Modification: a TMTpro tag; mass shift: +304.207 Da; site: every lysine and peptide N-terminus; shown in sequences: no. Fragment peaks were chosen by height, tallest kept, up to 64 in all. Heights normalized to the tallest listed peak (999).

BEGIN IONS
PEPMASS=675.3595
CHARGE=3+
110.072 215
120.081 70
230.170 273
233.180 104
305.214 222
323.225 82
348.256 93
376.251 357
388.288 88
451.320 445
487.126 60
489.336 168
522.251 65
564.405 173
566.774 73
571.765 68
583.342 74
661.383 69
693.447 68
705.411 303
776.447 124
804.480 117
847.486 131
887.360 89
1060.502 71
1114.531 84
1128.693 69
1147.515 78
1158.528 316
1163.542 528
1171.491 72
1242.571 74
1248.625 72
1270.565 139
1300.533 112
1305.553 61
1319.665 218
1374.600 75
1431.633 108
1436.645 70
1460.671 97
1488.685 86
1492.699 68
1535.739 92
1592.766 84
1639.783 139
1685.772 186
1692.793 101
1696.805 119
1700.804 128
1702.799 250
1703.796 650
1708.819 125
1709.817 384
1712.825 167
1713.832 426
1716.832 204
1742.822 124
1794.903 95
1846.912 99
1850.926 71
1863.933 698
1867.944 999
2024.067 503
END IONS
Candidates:
#1 AITDAAMMAEELK with a sodium ion in place of a proton (+21.982 Da) (unlocalised) - 0.90
Peak assignments:
| m/z | ion |
|---|---|
| 305.21 | cleaved tag |
| 348.26 | a1+ |
| 376.25 | b1+ |
| 451.32 | y1+ |
| 489.34 | b2+ |
| 564.41 | y2+ |
| 693.45 | y3+ |
| 705.41 | b4+ |
| 776.45 | b5+ |
| 847.49 | b6+ |
| 1248.63 | y8+ |
| 1319.67 | y9+ |
| 1460.67 | b11+ |
| 1535.74 | y11+ |
| 2024.07 | precursor+ |

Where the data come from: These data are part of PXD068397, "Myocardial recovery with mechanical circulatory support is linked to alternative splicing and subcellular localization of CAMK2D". Species of origin: Homo sapiens. Proteins were subjected to digestion with trypsin. Analysis was carried out on Q Exactive HF-X. Fragments with a clear isotope pattern were recalculated as singly charged ions.